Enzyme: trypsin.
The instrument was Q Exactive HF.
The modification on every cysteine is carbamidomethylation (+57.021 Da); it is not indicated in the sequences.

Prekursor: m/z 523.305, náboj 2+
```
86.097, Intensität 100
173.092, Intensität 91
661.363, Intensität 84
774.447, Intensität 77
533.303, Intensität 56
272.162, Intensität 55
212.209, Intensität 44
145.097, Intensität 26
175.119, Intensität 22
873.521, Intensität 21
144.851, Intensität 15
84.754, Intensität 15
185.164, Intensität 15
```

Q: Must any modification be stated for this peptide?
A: No modification to report.

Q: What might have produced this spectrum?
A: {"TAVLQALSSR": 0.99}

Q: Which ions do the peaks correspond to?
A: imm L/I (86.097) | a2 (145.097) | b2 (173.092) | y1 (175.119) | b3 (272.162) | y5 (533.303) | y6 (661.363) | y7 (774.447) | y8 (873.521)

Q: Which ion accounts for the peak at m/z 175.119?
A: Ion: y1. m/z: 175.119. Corresponds to the last residue (R), charge 1+.